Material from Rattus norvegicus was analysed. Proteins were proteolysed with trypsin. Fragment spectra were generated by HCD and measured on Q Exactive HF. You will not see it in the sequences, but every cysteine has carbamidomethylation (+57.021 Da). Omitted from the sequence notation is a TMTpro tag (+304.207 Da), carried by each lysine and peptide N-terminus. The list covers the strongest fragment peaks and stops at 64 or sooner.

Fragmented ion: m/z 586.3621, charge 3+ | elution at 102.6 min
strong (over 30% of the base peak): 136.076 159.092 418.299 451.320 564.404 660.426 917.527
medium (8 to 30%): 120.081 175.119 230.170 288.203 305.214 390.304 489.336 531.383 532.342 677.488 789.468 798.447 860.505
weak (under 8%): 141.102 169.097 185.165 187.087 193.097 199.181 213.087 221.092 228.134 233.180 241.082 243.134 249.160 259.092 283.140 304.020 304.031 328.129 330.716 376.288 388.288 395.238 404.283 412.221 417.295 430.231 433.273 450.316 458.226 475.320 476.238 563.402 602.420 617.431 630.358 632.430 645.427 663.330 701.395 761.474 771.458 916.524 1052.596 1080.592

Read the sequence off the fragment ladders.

With m/z 586.3621 and charge 3+, the precursor has a neutral mass of 1756.064 Da.

y series, C-terminal residue first, counted from water plus a proton (19.018):
y1 451.320: +432.302 = K(+304.21)
y2 564.404: +113.084 = L/I
y3 677.488: +113.084 = L/I
Whole peptide (MH+) minus the last y ion: 1079.58 = unidentified residues

Reading from the N-terminal end, the b series starts at a proton (1.007):
b1 418.299: +417.292 = L/I with the terminal +304.21
b2 531.383: +113.084 = L/I
b3 660.426: +129.043 = E
b4 789.468: +129.042 = E
b5 860.505: +71.037 = A
b6 917.527: +57.022 = G
b7 1080.592: +163.065 = Y
Difference between MH+ less water and the last b ion: 658.47 = unidentified residues

ILEEAGYLIK is the matched peptide, and its calculated mass is 1756.063 Da. Note that the steps do not separate L from I.

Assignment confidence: 0.99
Matched peaks: Y immonium at 136.076, int. GY-CO at 193.097, int. GY at 221.092, int. EE-H2O at 241.082, int. LE at 243.134, int. EE at 259.092, whole tag at 305.214, a1 at 390.304, b1 at 418.299, y1 at 451.320, b2 at 531.383, y2 at 564.404, a3 at 632.430, b3 at 660.426, y3 at 677.488, a4 at 761.474, b4-H2O at 771.458, b4 at 789.468, b5 at 860.505, b6 at 917.527, a7 at 1052.596, b7 at 1080.592